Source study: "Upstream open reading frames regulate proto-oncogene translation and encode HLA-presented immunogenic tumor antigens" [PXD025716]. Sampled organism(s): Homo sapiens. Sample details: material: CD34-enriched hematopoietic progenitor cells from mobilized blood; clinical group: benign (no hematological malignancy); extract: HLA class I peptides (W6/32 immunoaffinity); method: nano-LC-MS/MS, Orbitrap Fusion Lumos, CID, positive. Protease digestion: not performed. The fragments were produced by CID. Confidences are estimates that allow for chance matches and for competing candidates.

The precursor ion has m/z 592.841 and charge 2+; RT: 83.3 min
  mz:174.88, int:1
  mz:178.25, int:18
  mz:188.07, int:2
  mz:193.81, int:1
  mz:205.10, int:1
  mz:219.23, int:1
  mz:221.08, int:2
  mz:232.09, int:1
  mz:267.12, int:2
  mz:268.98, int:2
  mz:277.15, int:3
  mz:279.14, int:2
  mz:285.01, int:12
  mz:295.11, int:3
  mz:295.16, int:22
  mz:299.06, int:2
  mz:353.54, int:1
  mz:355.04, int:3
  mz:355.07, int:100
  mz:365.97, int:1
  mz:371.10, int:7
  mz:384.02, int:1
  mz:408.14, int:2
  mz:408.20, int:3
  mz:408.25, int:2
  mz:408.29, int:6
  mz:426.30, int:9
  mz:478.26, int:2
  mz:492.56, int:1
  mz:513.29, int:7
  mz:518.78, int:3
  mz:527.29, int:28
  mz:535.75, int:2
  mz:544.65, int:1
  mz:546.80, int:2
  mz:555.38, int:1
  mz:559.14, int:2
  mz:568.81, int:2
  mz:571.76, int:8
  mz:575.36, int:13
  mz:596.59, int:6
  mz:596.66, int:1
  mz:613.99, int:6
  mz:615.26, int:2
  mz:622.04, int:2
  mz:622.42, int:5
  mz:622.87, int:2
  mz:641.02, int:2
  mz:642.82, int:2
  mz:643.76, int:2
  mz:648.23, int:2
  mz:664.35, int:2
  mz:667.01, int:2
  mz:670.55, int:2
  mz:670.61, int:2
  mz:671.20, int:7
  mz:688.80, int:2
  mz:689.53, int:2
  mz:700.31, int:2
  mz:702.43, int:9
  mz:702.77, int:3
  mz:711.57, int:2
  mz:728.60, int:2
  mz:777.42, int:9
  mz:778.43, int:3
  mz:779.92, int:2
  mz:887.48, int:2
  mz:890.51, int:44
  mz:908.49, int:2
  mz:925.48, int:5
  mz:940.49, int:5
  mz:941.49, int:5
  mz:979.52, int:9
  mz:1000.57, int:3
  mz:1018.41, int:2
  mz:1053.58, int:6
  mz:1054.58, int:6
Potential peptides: {"MYLKQILYL": "99%"}
PTMs: none
Theoretical neutral mass: 1183.6675 Da
Share of listed intensity explained: 29%
Bond coverage: 6 of 8
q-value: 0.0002
Neutral mass: 1183.667 Da
Order taken from the database: M1-Y2, K4-Q5
Peaks accounted for: 890.51 b7 | 527.29 b8 2+ | 295.16 y2 | 777.42 b6 | 1054.58 b8 iso1 | 1053.58 b8 | 518.78 b8-NH3 2+ | 295.11 b2 | 408.20 b3 | 277.15 y2-H2O | 267.12 a2 | 408.25 y3 | 664.35 b5